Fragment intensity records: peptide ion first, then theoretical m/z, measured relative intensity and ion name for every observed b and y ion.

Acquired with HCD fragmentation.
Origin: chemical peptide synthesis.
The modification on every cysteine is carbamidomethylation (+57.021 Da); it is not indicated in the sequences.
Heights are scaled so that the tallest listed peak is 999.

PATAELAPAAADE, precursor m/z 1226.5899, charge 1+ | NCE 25
169.097|20 (b2)
270.145|80 (b3)
341.182|80 (b4)
405.162|20 (y4)
470.225|260 (b5)
573.251|989 (y6)
583.309|380 (b6)
644.289|310 (y7)
654.346|999 (b7)
751.398|60 (b8)
757.373|50 (y8)
822.436|120 (b9)
886.415|20 (y9)
893.473|180 (b10)
964.510|120 (b11)
1079.537|70 (b12)

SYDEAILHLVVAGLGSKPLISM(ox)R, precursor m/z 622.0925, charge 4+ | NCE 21
251.103|170 (b2)
366.130|40 (b3)
366.707|10 (y6++)
448.927|20 (y13+++)
465.222|10 (b8++)
495.172|10 (b4)
502.781|80 (y9++)
521.764|30 (b9++)
522.270|10 (y4)
559.324|30 (y10++)
565.331|20 (y16+++)
566.209|10 (b5)
571.298|50 (b10++)
587.834|170 (y11++)
603.026|40 (y17+++)
620.832|40 (b11++)
623.353|110 (y12++)
640.720|50 (y18+++)
656.351|50 (b12++)
664.399|80 (y19+++)
672.887|140 (y13++)
684.862|20 (b13++)
707.414|110 (y20+++)
722.421|30 (y14++)
732.407|20 (y6)
741.404|30 (b14++)
745.756|999 (y21+++)
778.963|20 (y15++)
800.110|30 (y22+++)
1042.520|20 (b9)
1141.589|30 (b10)

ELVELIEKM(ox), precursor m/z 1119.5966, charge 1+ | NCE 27
166.053|20 (y1)
243.134|160 (b2)
294.148|410 (y2)
342.202|210 (b3)
423.191|400 (y3)
471.245|390 (b4)
536.275|290 (y4)
584.329|999 (b5)
649.359|170 (y5)
697.413|519 (b6)
778.401|150 (y6)
826.456|310 (b7)
877.470|70 (y7)
954.551|130 (b8)
990.554|20 (y8)

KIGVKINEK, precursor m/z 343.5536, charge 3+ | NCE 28
147.113|548 (y1)
242.186|64 (b2)
276.155|193 (y2)
316.192|290 (y5++)
365.727|129 (y6++)
390.198|644 (y3)
394.237|999 (y7++)
398.276|258 (b4)
441.774|64 (b8++)
450.779|838 (y8++)
503.282|805 (y4)
526.371|32 (b5)
631.377|741 (y5)
730.446|129 (y6)
787.467|451 (y7)